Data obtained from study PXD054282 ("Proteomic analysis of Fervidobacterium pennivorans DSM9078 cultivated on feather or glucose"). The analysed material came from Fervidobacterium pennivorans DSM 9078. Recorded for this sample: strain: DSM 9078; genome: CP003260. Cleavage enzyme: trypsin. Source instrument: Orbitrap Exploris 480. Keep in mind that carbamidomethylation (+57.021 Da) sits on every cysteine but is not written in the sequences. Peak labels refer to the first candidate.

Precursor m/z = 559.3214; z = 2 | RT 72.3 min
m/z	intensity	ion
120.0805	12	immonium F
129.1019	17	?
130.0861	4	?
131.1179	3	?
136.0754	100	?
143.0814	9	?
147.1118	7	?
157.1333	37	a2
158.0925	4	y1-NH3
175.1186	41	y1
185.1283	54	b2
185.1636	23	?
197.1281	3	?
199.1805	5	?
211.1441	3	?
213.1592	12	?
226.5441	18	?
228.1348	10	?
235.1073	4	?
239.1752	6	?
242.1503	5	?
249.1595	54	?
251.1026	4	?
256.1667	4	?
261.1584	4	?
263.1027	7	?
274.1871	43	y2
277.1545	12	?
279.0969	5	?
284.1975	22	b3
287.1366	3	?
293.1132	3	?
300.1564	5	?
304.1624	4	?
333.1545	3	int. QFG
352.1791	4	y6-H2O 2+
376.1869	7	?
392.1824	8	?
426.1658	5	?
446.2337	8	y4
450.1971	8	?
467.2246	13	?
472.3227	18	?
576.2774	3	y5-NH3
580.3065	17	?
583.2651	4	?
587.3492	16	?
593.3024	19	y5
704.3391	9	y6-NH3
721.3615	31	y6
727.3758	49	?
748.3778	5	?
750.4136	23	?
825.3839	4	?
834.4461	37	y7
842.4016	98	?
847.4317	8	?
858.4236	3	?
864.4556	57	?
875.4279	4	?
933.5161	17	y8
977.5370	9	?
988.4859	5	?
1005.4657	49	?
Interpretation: ALVIQFGDVR - 99%
Modifications: none
Mass error: -0.8 ppm
Matched intensity: 32%
Bonds covered: 7 of 9
Taxon: Fervidobacterium pennivorans
Measured neutral mass: 1116.628 Da
Apparently also in the isolation window: IYDFLYER, 2+, precursor 559.78. Ions: 277.15 -> b2; 304.16 -> y2; 392.18 -> b3; 467.22 -> y3; 580.31 -> y4; 727.38 -> y5; 842.40 -> y6; 1005.47 -> y7